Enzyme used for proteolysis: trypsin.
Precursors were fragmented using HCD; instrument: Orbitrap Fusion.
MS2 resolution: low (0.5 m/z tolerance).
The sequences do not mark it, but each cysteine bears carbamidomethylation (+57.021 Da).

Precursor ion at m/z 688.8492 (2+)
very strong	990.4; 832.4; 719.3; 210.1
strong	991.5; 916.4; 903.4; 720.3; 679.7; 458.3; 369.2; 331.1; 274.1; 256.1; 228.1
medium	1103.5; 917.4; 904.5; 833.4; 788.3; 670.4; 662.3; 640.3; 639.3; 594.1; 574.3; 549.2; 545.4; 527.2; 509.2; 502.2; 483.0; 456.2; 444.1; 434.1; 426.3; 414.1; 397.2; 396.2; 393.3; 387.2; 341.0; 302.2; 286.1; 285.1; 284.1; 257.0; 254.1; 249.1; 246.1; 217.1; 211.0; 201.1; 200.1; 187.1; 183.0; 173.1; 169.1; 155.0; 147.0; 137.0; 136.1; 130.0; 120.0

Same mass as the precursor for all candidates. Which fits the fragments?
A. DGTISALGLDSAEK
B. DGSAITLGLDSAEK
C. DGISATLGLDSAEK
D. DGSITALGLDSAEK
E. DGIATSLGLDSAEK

Candidate A: DGTISALGLDSAEK.

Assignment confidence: high, 99%
Interpreted peaks: y1 at 147.0, b2-H2O at 155.0, b2 at 173.1, a3 at 246.1, b3-H2O at 256.1, b3 at 274.1, b4-H2O at 369.2, b4 at 387.2, y4 at 434.1, b5-H2O at 456.2, b6-H2O at 527.2, y5 at 549.2, b7-H2O at 640.3, y6 at 662.3, precursor-H2O++ at 679.7, y7 at 719.3, y7 isotope at 720.3, y8 at 832.4, y8 isotope at 833.4, y9 at 903.4, y9 isotope at 904.5, y10 at 990.4, y10 isotope at 991.5, y11 at 1103.5